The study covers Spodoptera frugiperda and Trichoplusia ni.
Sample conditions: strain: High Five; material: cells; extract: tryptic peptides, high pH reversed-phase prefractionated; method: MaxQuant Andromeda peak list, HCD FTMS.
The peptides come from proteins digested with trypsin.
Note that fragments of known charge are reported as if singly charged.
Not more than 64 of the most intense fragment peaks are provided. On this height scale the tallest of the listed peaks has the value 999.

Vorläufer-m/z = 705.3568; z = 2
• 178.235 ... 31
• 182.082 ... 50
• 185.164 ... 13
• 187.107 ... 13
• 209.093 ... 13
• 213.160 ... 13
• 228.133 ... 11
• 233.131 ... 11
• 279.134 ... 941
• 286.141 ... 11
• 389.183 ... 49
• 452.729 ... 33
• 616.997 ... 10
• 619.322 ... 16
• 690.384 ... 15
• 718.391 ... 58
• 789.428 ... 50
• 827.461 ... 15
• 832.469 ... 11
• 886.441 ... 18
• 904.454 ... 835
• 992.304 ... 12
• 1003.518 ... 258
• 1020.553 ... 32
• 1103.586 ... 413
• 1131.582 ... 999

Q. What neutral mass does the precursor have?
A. 1408.699 Da, which is the difference m/z − 1.00728 multiplied by 2.

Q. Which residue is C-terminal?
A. Y = tyrosine.

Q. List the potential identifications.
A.
1. VREFSVADVQPY | 0.99

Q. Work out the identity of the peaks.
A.
182.082 → y1
187.107 → int. SV
228.133 → int. VQ
279.134 → y2
286.141 → int. VAD
389.183 → y3-H2O
452.729 → b8^2
619.322 → b5
718.391 → b6
789.428 → b7
886.441 → b8-H2O
904.454 → b8
1003.518 → b9
1103.586 → a10
1131.582 → b10